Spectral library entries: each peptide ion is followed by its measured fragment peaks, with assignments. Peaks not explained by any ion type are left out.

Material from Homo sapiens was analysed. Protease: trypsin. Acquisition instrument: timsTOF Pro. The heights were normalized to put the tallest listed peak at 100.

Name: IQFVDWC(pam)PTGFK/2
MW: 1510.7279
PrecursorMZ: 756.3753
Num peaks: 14
225.122 16 b2-NH3
242.153 26 b2
372.195 8 b3-NH3
389.221 35 b3
488.284 7 b4
549.302 92 y5
603.318 11 b5
690.822 29 y11-H2O^2
723.348 80 y6
909.425 52 y7
1024.455 100 y8
1123.526 63 y9
1124.525 73 y9 13C
1270.591 96 y10
Reliability: 99%

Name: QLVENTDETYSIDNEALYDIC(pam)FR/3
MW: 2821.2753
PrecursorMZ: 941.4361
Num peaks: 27
244.092 6 EN internal
316.151 5 SID internal
341.223 8 b3
359.119 4 DNE internal
470.263 6 b4
479.214 5 y3-NH3
496.234 52 y3
500.750 8 y7^2
609.314 21 y4
668.334 7 b6-NH3
707.320 5 y5-NH3
724.343 47 y5
800.377 8 b7
887.406 100 y6
929.414 9 b8
935.755 8 p-NH3^3
1000.493 53 y7
1012.452 8 b9-H2O
1030.468 11 b9
1071.527 35 y8
1175.530 5 b10-H2O
1176.526 7 b10-NH3
1193.526 19 b10
1200.563 6 y9
1262.564 7 b11-H2O
1280.554 7 b11
1375.640 6 b12-H2O
Reliability: 99%

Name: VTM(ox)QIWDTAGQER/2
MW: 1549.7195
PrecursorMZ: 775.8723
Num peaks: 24
304.161 6 y2
377.150 11 TM(ox)Q internal
389.185 13 M(ox)QI internal
458.212 4 b4-H2O
473.206 5 y8-NH3^2
476.220 35 b4
489.242 12 y4
560.280 13 y5
561.307 28 a5
572.270 6 b5-NH3
589.302 18 b5
661.326 31 y6
667.293 6 y11-NH3^2
675.808 21 y11^2
717.823 5 y12-NH3^2
726.341 5 y12^2
743.869 8 p-CH4SO^2
766.867 6 p-H2O^2
890.409 5 b7
944.420 6 y8-H2O
945.412 8 y8-NH3
962.433 100 y8
1075.514 24 y9
1203.569 29 y10
Reliability: 99%

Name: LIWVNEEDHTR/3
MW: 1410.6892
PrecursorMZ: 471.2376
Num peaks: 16
258.160 17 y2-H2O
276.168 17 y2
413.227 36 y3
442.184 11 y7-NH3^2
450.695 8 y7^2
500.235 8 y8^2
528.253 25 y4
584.752 36 y9-NH3^2
593.272 16 y9^2
639.281 9 y5-H2O
640.269 8 y5-NH3
657.296 33 y5
786.334 34 y6
883.348 22 y7-NH3
900.380 100 y7
999.457 40 y8
Reliability: 99%